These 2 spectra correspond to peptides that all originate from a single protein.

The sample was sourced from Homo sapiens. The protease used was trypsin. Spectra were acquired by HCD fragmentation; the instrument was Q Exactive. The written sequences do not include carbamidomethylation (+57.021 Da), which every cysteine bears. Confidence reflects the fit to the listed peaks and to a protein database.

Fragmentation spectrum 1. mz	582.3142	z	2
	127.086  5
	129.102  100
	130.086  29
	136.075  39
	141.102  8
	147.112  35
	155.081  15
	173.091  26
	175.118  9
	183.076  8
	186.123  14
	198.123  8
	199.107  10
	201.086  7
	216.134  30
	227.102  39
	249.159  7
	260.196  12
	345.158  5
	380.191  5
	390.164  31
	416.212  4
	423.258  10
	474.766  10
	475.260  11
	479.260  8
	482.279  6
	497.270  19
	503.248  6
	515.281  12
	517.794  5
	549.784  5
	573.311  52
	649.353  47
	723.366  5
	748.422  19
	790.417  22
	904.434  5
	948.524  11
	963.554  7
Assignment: EASKVPEYIK (0.99)
Ion assignments: 129.102 [y1-18], 130.086 [y1-17], 136.075 [imm Y], 147.112 [y1], 173.091 [a2], 183.076 [b2-18], 198.123 [int(SK-18)], 199.107 [int(PE-28)], 201.086 [b2], 216.134 [int(SK)], 227.102 [int(PE)], 260.196 [y2], 390.164 [int(PEY)], 416.212 [b4], 423.258 [y3], 482.279 [y8^2], 497.270 [b5-18], 503.248 [int(PEYI)], 515.281 [b5], 517.794 [y9^2], 573.311 [precursor-18^2], 649.353 [y5], 723.366 [b7-18], 748.422 [y6], 904.434 [b8], 963.554 [y8]

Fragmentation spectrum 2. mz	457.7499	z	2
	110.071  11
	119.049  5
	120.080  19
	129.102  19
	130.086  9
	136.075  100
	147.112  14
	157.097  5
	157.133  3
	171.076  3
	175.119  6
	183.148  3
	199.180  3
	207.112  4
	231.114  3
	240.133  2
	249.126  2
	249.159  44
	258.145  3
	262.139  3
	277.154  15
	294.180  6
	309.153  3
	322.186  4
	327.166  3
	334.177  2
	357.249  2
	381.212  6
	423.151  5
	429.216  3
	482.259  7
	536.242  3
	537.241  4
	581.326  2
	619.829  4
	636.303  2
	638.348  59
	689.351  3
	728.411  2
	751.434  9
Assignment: YLGVTSFK (0.99)
Ion assignments: 120.080 [imm F], 129.102 [y1-18], 130.086 [y1-17], 136.075 [imm Y], 147.112 [y1], 157.097 [int(GV)], 240.133 [int(GVT-18)], 249.159 [a2], 258.145 [int(GVT)], 277.154 [b2], 294.180 [y2], 334.177 [b3], 381.212 [y3], 482.259 [y4], 581.326 [y5], 638.348 [y6], 751.434 [y7]

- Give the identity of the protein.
  PHD finger protein 10 (PHF10, Q8WUB8).

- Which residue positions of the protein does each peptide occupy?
  YLGVTSFK (97-104), EASKVPEYIK (192-201).

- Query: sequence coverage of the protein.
  Sequence coverage: 18/498 residues, 4%.